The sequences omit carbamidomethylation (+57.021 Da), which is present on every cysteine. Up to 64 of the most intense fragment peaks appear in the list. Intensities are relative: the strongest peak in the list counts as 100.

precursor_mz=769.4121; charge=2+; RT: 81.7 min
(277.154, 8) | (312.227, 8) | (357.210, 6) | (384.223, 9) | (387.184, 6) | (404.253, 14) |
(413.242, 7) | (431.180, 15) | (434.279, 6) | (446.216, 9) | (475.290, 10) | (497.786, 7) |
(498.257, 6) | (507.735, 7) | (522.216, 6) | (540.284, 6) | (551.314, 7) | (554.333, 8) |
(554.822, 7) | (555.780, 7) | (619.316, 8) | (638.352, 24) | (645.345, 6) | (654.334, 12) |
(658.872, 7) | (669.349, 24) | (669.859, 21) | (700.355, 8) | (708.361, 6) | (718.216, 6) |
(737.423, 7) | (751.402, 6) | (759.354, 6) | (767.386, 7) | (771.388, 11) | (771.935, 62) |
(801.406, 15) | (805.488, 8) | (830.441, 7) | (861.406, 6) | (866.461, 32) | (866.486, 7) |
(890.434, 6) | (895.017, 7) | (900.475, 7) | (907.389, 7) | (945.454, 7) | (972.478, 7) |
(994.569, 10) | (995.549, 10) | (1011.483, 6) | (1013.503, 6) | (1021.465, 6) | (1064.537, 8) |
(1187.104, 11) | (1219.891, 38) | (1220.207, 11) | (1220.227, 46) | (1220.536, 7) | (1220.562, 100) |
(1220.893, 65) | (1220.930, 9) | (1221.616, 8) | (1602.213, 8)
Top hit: SLDDLKEVYASLGK
How sure: 99%
Molecular formula: C68H112N16O24
Intensity explained: 21%
Bond coverage: 9 of 13
Peptide ends: one end was not made by the enzyme
Labelled peaks:
y4	404.253
b4	431.180
y5	475.290
y9^2+	497.786
y10^2+	554.333
y6	638.352
y12^2+	669.349
y7	737.423
b7	801.406
y8	866.461
b8	900.475
y9	994.569
b11	1221.616

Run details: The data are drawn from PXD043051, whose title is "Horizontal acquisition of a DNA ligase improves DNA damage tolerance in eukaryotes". The analysed material came from Adineta vaga. The sample: material: whole animal soluble protein extract. Protease used: trypsin. The instrument used was timsTOF Pro.